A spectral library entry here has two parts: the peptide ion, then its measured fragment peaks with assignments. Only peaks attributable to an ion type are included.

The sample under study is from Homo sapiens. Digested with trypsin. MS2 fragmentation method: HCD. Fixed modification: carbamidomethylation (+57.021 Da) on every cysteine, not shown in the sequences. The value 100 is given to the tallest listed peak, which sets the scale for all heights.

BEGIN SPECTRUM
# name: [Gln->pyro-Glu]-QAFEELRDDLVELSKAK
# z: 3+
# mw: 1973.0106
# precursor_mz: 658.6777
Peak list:
120.081: 87 imm F
129.102: 46 y1-H2O
130.086: 6 y1-NH3
147.113: 12 y1
201.123: 7 y2-NH3
216.134: 37 SK internal
218.150: 11 y2
229.118: 7 DL internal
259.092: 10 EE internal
277.118: 25 FE internal
330.145: 11 b3
346.244: 6 y3
433.277: 21 y4
500.247: 11 LRDD internal
546.360: 29 y5
675.403: 71 y6
693.905: 17 y12(2+)
694.405: 18 y12(2+) iso1
758.425: 13 y13(2+)
774.470: 25 y7
822.942: 23 y14(2+)
1087.468: 100 b9
1200.551: 41 b10
1428.664: 7 b12
END SPECTRUM
Probability correct: 99%